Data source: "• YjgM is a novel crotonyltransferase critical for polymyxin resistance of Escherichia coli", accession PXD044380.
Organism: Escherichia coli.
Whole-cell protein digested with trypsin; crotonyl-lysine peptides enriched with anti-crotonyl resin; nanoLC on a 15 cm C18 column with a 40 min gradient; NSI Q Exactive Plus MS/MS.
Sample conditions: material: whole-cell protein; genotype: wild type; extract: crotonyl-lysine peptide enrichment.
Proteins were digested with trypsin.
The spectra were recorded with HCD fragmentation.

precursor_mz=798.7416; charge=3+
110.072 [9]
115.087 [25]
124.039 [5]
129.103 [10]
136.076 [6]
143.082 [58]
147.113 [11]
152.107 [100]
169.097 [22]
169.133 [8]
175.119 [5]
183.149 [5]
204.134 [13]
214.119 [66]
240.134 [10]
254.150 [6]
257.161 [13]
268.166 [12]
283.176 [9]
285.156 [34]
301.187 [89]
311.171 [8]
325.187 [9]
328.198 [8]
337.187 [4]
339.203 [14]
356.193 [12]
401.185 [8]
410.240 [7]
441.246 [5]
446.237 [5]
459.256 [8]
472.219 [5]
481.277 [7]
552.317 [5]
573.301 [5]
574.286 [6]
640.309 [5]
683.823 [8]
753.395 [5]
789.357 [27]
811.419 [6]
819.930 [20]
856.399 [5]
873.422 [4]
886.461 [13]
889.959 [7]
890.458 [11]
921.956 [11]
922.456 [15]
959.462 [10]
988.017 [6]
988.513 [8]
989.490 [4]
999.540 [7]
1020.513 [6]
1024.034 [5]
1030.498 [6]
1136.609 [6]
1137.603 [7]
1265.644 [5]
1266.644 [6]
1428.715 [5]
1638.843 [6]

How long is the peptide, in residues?
It has 23 residues.

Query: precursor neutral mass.
2393.203 Da, the result of (m/z minus 1.00728) times 3.

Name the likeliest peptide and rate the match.
AAAAAK(+68.03)GM(+15.99)PLYEHIAELNGTPGK (prob. 0.99)

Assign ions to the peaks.
110.072: imm. H; 115.087: a2; 129.103: y1-H2O; 136.076: imm. Y; 143.082: b2; 147.113: y1; 204.134: y2; 214.119: b3; 254.150: int(K(+68.03)G); 257.161: a4; 268.166: int(AK(+68.03)); 283.176: y3-H2O; 285.156: b4; 301.187: y3; 325.187: int(AK(+68.03)G); 328.198: a5; 339.203: int(AAK(+68.03)); 356.193: b5; 401.185: int(K(+68.03)GM(+15.99)); 410.240: int(AAAK(+68.03)); 441.246: y5-H2O; 459.256: y5; 472.219: int(AK(+68.03)GM(+15.99)); 552.317: b6; 573.301: y6; 640.309: int(PLYEH); 753.395: int(PLYEHI); 811.419: y15-NH3(2+); 819.930: y15(2+); 886.461: y9; 889.959: y17-CH4SO(2+); 890.458: y17-CH4SO(2+) 13C; 921.956: y17(2+); 922.456: y17(2+) 13C; 999.540: y10; 1136.609: y11; 1137.603: y11 13C; 1265.644: y12; 1266.644: y12 13C; 1428.715: y13; 1638.843: y15

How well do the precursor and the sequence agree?
The m/z calculates to 798.7423, so the error is -0.8 ppm.